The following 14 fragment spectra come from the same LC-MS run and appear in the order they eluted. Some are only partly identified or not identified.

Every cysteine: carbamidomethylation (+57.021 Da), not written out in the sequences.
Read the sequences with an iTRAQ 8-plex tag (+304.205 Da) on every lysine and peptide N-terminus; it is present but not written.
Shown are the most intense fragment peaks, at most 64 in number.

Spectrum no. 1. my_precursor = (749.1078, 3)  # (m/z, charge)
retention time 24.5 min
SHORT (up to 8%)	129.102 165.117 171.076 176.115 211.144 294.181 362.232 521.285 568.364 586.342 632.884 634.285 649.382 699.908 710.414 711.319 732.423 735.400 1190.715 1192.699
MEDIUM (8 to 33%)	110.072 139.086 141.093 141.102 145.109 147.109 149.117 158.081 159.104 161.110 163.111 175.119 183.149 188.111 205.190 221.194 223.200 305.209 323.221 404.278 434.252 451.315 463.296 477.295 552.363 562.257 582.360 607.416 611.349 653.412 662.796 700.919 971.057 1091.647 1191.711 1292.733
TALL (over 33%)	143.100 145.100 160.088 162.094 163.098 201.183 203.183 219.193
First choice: ESKPLTAQQ[Deamidated]TTK
Est. probability: 0.55
Close rivals: ESKPLTAQ[Deamidated]QTTK (prob. 0.30)
The site of the modification is ambiguous.
Protein match: Fibronectin (FN1, P02751) | Protein's organism: Homo sapiens | Measured neutral mass: 2244.302 Da
Peak identities (best match): 305.209 -> tag ion | 434.252 -> b1 | 451.315 -> y1 | 477.295 -> b3^2+ | 521.285 -> b2 | 552.363 -> y2 | 582.360 -> b5^2+ | 632.884 -> b6^2+ | 653.412 -> y3 | 732.423 -> b8^2+ | 1292.733 -> y9

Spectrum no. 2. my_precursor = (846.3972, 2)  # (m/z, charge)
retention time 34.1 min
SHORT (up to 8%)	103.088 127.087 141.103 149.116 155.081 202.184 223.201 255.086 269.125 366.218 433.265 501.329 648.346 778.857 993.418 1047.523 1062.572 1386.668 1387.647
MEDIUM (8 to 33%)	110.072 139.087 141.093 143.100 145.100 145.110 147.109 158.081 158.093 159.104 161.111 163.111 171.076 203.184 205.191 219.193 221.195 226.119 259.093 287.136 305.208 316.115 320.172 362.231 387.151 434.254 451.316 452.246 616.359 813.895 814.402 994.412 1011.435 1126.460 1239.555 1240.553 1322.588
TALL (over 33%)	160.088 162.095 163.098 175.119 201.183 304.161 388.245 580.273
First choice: M[Oxidation]LDQSTDFEER with an M+1 precursor
Est. probability: 0.99
Modified residues: oxidation on M1 | Protein match: Smoothelin (SMTN, P53814) | Protein's organism: Homo sapiens | Measured neutral mass: 1690.780 Da (M+1 peak)
Peak identities: 158.093 -> y1-17 | 175.119 -> y1 | 287.136 -> y2-17 | 304.161 -> y2 | 452.246 -> b1 | 580.273 -> y4 | 616.359 -> b3-64 | 813.895 -> p-64^2+ | 814.402 -> p-64^2+ isotope | 993.418 -> y8-18 | 994.412 -> y8-17 | 1011.435 -> y8 | 1047.523 -> b7-64 | 1126.460 -> y9 | 1239.555 -> y10 | 1240.553 -> y10 isotope | 1387.647 -> b9

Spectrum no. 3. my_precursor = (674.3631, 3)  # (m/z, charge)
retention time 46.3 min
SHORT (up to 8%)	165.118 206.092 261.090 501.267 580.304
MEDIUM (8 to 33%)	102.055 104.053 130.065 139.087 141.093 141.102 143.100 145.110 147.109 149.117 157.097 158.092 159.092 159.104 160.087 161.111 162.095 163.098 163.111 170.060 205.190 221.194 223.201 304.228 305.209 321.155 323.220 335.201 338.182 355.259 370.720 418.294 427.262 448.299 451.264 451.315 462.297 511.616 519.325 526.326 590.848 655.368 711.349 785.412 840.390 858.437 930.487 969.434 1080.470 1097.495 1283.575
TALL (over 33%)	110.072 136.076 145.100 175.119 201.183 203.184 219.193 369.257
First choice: KWQEEMELYR with an M+1 precursor
Est. probability: 0.99
Modified residues: only the fixed ones | Protein match: Apolipoprotein A-I (APOA1, P02647) | Protein's organism: Homo sapiens | Measured neutral mass: 2020.067 Da (M+1 peak)
Peak identities: 102.055 -> imm. E | 104.053 -> imm. M | 136.076 -> imm. Y | 158.092 -> y1-17 | 159.092 -> imm. W | 175.119 -> y1 | 305.209 -> tag ion | 321.155 -> y2-17 | 338.182 -> y2 | 369.257 -> b1^2+ | 451.264 -> y3 | 462.297 -> b2^2+ | 526.326 -> b3^2+ | 580.304 -> y4 | 590.848 -> b4^2+ | 655.368 -> b5^2+ | 711.349 -> y5 | 785.412 -> b7^2+ | 840.390 -> y6 | 969.434 -> y7 | 1080.470 -> y8-17 | 1097.495 -> y8 | 1283.575 -> y9

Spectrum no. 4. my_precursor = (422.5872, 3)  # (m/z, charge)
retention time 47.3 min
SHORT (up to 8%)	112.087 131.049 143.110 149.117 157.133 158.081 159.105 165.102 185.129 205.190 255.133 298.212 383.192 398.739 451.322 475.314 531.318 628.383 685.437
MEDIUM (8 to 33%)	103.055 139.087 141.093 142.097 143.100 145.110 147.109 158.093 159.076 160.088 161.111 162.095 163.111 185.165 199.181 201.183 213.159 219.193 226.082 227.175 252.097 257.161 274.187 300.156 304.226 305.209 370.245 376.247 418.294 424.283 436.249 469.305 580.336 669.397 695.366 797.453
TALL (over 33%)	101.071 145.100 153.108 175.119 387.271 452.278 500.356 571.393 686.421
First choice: FQN[Deamidated]ALLVR
Est. probability: 0.50
Close rivals: FQN[Deamidated]ALIVR (prob. 0.50)
The I/L forms fit the peaks equally well.
Measured neutral mass: 1264.740 Da
Peak identities (best match): 101.071 -> imm. Q | 112.087 -> imm. R-17 | 157.133 -> int. AL-28 | 158.093 -> y1-17 | 175.119 -> y1 | 185.129 -> int. AL | 185.165 -> int. LV-28 | 199.181 -> int. LL-28 | 213.159 -> int. LV | 227.175 -> int. LL | 257.161 -> y2-17 | 274.187 -> y2 | 298.212 -> int. ALL | 300.156 -> int. N[Deamidated]AL | 370.245 -> y3-17 | 387.271 -> y3 | 424.283 -> a1 | 452.278 -> b1 | 500.356 -> y4 | 571.393 -> y5 | 580.336 -> b2 | 669.397 -> y6-17 | 686.421 -> y6 | 695.366 -> b3 | 797.453 -> y7-17

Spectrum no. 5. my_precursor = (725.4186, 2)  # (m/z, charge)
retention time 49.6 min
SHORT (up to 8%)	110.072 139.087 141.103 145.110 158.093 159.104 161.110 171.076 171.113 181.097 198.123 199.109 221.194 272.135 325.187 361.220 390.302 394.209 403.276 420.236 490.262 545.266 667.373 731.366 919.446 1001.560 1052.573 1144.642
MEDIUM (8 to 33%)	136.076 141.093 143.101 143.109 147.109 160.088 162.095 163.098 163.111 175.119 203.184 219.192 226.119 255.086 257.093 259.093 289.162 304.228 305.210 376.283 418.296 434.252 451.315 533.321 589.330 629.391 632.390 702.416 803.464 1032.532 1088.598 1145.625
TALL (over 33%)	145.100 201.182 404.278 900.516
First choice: ILTATIEN[Deamidated]NR
Est. probability: 0.50
Measured neutral mass: 1448.823 Da
Peak identities: 158.093 -> y1-17 | 175.119 -> y1 | 272.135 -> y2-17 | 289.162 -> y2 | 305.210 -> tag ion | 390.302 -> a1 | 418.296 -> b1 | 919.446 -> y8 | 1032.532 -> y9 | 1144.642 -> b8-17

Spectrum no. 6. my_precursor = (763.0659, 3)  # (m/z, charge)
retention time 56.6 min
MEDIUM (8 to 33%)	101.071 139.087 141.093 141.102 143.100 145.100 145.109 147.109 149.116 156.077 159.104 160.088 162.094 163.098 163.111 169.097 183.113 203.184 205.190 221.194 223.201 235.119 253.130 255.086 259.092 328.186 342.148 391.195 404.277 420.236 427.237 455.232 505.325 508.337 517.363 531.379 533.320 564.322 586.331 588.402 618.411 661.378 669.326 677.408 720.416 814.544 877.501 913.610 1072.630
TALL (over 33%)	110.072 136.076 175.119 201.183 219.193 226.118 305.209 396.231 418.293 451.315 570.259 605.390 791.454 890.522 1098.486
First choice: TVTNAVVTVPAYFNDSQ[Deamidated]R
Est. probability: 0.75
Measured neutral mass: 2286.176 Da
Peak identities: 136.076 -> imm. Y | 175.119 -> y1 | 305.209 -> tag ion | 391.195 -> y3 | 505.325 -> b2 | 720.416 -> b4 | 791.454 -> b5 | 890.522 -> b6 | 1072.630 -> b8-18 | 1098.486 -> y9

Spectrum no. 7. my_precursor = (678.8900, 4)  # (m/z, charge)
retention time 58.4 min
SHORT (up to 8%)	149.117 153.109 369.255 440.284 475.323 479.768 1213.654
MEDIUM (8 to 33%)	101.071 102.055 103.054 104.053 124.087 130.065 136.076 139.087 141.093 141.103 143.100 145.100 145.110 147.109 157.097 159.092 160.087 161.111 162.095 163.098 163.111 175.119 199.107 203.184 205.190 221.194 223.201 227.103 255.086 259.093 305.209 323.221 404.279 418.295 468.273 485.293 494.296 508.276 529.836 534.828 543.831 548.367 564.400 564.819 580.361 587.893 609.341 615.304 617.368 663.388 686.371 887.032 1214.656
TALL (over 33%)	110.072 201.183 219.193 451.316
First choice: RTVAAPSVFIFPPSDEQLK with an M+2 precursor
Est. probability: 0.80
Measured neutral mass: 2711.531 Da (M+2 peak)
Peak identities: 101.071 -> imm. Q | 102.055 -> imm. E | 305.209 -> tag ion | 451.316 -> y1 | 485.293 -> b7-18^2+ | 494.296 -> b7^2+ | 534.828 -> b8-18^2+ | 543.831 -> b8^2+ | 564.400 -> y2 | 609.341 -> y8^2+ | 617.368 -> b9^2+

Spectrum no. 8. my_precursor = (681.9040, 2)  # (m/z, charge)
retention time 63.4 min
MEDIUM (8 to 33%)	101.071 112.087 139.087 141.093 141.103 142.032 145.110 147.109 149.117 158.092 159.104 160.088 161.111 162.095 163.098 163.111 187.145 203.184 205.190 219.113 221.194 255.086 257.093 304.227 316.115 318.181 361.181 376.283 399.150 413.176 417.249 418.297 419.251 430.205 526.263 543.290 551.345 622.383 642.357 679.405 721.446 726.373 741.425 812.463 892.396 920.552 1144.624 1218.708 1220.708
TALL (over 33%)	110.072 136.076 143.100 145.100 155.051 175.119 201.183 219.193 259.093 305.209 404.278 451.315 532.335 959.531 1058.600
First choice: VFAVVITD[Dehydrated]GR
Est. probability: 0.65
Close rivals: VFAVVIT[Dehydrated]DGR (prob. 0.20)
The site of the modification is ambiguous.
Protein match: Collagen alpha-2(VI) chain (COL6A2, P12110) | Protein's organism: Homo sapiens | Measured neutral mass: 1361.793 Da
Peak identities (best match): 112.087 -> imm. R-17 | 158.092 -> y1-17 | 175.119 -> y1 | 318.181 -> int. FAV | 376.283 -> a1 | 404.278 -> b1 | 413.176 -> y4-17 | 417.249 -> int. FAVV | 430.205 -> y4 | 526.263 -> y5-17 | 543.290 -> y5 | 551.345 -> b2 | 622.383 -> b3 | 642.357 -> y6 | 741.425 -> y7 | 812.463 -> y8 | 959.531 -> y9

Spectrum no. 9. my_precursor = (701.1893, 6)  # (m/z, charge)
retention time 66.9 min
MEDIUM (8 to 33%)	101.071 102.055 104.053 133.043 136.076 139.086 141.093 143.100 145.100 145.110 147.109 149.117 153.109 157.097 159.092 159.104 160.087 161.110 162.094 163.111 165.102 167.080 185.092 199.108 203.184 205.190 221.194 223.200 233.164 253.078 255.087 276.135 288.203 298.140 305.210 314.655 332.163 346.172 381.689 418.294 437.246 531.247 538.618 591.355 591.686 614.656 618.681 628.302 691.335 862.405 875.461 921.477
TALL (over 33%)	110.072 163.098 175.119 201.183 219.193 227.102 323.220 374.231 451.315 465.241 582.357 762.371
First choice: CPEALFQPCFLGM[Oxidation]ESCGIHKTTFN[Deamidated]SIVK with an M+1 precursor
Est. probability: 0.20
Close rivals: CPEALFQPCFLGM[Oxidation]ESCGIHKTTFNSIVK with an M+2 precursor (prob. 0.15); CPEALFQ[Deamidated]PCFLGM[Oxidation]ESCGIHKTTFNSIVK with an M+1 precursor (prob. 0.10); CPEALFQP[Oxidation]CFLGMESCGIHKTTFNSIVK with an M+2 precursor (prob. 0.10)
Measured neutral mass: 4201.092 Da (M+1 peak)
Peak identities (best match): 101.071 -> imm. Q | 102.055 -> imm. E | 104.053 -> imm. M | 110.072 -> imm. H | 133.043 -> imm. C(cam) | 298.140 -> int. PEA | 305.210 -> tag ion | 437.246 -> a1 | 451.315 -> y1 | 465.241 -> b1 | 691.335 -> b3 | 762.371 -> b4 | 875.461 -> b5

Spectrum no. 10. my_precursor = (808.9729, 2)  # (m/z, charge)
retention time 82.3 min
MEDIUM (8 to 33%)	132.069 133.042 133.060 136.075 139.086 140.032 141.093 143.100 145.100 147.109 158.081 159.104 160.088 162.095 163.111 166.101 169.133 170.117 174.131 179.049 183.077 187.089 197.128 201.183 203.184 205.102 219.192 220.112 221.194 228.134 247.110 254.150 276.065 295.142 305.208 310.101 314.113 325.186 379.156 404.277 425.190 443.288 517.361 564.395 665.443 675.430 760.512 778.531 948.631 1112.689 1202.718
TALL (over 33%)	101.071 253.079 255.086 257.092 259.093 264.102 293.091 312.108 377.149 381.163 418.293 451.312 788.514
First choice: ISLGLPVGAVINC
Est. probability: 0.75
Measured neutral mass: 1615.931 Da
Peak identities: 133.042 -> imm. C(cam) | 179.049 -> y1 | 276.065 -> y2-17 | 293.091 -> y2 | 418.293 -> b1 | 675.430 -> b4 | 788.514 -> b5 | 1112.689 -> b9

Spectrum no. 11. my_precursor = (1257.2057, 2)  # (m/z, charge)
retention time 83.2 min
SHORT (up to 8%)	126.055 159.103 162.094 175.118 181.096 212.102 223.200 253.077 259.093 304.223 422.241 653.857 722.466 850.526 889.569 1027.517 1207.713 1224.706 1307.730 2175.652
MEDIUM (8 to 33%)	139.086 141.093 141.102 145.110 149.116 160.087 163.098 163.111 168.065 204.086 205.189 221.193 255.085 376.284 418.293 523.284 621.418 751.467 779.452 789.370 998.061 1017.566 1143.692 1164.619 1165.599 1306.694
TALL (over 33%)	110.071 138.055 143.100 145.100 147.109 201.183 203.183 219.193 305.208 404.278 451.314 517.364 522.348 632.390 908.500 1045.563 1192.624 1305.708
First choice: VLDFEHFLPM[Oxidation]LQTVAK with an M+1 precursor
Est. probability: 0.85
Close rivals: VLDFEHFLP[Oxidation]MLQTVAK with an M+1 precursor (prob. 0.15)
The site of the modification is ambiguous.
Modified residues: oxidation on M10 | Protein match: Myosin light polypeptide 6 (MYL6, P60660) | Protein's organism: Homo sapiens | Measured neutral mass: 2512.397 Da (M+1 peak)
Peak identities (best match): 110.071 -> imm. H | 376.284 -> a1 | 404.278 -> b1 | 451.314 -> y1 | 517.364 -> b2 | 522.348 -> y2 | 621.418 -> y3 | 632.390 -> b3 | 722.466 -> y4 | 751.467 -> a4 | 779.452 -> b4 | 850.526 -> y5 | 908.500 -> b5 | 1017.566 -> a6 | 1045.563 -> b6 | 1143.692 -> y8-64 | 1192.624 -> b7 | 1207.713 -> y8 | 1224.706 -> p-64^2+ | 1305.708 -> b8

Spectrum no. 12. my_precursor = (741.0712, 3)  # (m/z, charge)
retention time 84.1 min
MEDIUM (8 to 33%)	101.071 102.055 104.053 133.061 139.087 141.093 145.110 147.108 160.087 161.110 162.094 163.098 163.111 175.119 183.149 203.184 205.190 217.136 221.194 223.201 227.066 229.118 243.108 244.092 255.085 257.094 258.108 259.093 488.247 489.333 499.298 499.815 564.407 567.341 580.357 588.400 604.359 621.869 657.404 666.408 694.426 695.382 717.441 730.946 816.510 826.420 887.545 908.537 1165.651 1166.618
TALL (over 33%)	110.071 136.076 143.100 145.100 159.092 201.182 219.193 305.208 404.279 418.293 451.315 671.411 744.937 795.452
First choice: VYVELQELVM[Oxidation]DEK with an M+2 precursor
Est. probability: 0.60
Close rivals: VYVELQ[Deamidated]ELVM[Oxidation]DEK with an M+1 precursor (prob. 0.40)
The extra dalton could be deamidation or an isotope peak.
Protein match: Band 3 anion transport protein (SLC4A1, P02730) | Protein's organism: Homo sapiens | Measured neutral mass: 2220.192 Da (M+2 peak)
Peak identities (best match): 101.071 -> imm. Q | 102.055 -> imm. E | 104.053 -> imm. M | 136.076 -> imm. Y | 305.208 -> tag ion | 404.279 -> b1 | 451.315 -> y1 | 567.341 -> b2 | 580.357 -> y2 | 666.408 -> b3 | 695.382 -> y3 | 795.452 -> b4 | 908.537 -> b5

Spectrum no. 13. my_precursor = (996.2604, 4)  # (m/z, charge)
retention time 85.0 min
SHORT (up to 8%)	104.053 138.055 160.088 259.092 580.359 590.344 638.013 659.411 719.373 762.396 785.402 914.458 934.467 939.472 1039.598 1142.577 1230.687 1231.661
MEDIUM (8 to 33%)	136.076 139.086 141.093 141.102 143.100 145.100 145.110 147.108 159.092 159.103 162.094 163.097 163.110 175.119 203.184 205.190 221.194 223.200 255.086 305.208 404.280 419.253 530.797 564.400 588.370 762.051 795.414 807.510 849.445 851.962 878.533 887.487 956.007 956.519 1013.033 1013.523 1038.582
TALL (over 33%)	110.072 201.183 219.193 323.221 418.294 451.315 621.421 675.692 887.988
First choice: NLSQILSDREEIAHNMQSTLDDATDAWGIK with an M+2 precursor
Est. probability: 0.85
Modified residues: only the fixed ones | Protein match: Stomatin (STOM, P27105) | Protein's organism: Homo sapiens | Measured neutral mass: 3981.012 Da (M+2 peak)
Peak identities: 104.053 -> imm. M | 110.072 -> imm. H | 159.092 -> imm. W | 305.208 -> tag ion | 419.253 -> b1 | 451.315 -> y1 | 564.400 -> y2 | 621.421 -> y3 | 675.692 -> b15^3+ | 719.373 -> b16^3+ | 762.051 -> b17^3+ | 795.414 -> b11^2+ | 851.962 -> b12^2+ | 878.533 -> y5 | 887.487 -> b13^2+ | 887.988 -> b13^2+ isotope | 956.007 -> b14^2+ | 1013.033 -> b15^2+ | 1142.577 -> b17^2+

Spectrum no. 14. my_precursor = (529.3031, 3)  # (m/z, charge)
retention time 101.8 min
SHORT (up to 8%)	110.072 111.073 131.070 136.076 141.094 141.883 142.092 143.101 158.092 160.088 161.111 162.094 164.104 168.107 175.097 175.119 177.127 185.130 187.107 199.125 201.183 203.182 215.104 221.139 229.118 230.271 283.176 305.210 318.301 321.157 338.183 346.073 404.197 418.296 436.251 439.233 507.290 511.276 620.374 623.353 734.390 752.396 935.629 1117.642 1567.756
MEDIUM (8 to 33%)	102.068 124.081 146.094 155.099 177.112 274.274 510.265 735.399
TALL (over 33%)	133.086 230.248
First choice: LSLDVEIATYR with an M+2 precursor
Est. probability: 0.90
Modified residues: only the fixed ones | Measured neutral mass: 1584.887 Da (M+2 peak)
Peak identities: 136.076 -> imm. Y | 158.092 -> y1-17 | 175.119 -> y1 | 321.157 -> y2-17 | 338.183 -> y2 | 418.296 -> b1 | 439.233 -> y3 | 510.265 -> y4 | 623.353 -> y5 | 734.390 -> y6-18 | 735.399 -> y6-18 isotope | 752.396 -> y6

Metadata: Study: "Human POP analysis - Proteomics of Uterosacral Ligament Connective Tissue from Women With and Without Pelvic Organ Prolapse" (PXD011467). The biological material was derived from Homo sapiens. The sample: material: uterosacral ligament connective tissue. Protein digestion was performed with trypsin. The mass spectrometer was Q Exactive.